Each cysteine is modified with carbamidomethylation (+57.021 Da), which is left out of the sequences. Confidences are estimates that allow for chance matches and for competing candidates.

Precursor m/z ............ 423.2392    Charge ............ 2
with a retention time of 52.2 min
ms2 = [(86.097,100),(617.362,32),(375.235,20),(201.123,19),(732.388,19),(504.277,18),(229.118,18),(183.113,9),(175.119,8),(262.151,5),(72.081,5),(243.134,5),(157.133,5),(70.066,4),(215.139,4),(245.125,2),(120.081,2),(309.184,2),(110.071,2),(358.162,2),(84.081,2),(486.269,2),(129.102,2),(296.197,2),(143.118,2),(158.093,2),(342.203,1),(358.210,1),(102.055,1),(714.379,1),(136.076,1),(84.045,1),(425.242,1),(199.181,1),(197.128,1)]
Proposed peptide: LDLEISR
Probability: 0.99
Calculated mass: 844.4654 Da
Mass error: -1.9 ppm
Explained intensity: 87%
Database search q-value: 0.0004
Neutral mass: 844.464 Da
Stretches of unproven order: none
What each peak is:
m/z 175.119: y1
m/z 262.151: y2
m/z 375.235: y3
m/z 504.277: y4
m/z 617.362: y5
m/z 309.184: y5++
m/z 732.388: y6
m/z 229.118: b2
m/z 342.203: b3
m/z 158.093: y1-NH3
m/z 245.125: y2-NH3
m/z 358.210: y3-NH3
m/z 486.269: y4-H2O
m/z 714.379: y6-H2O
m/z 201.123: a2
m/z 215.139: LE-CO internal
m/z 243.134: LE internal
m/z 358.162: DLE internal
m/z 84.045: imm(E-H2O)
m/z 86.097: imm(L/I)
m/z 102.055: imm(E)

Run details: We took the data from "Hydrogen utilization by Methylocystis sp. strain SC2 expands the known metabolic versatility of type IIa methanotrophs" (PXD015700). The sample derives from Methylocystis hydrogenophila. Protease: trypsin. Acquired on Q Exactive.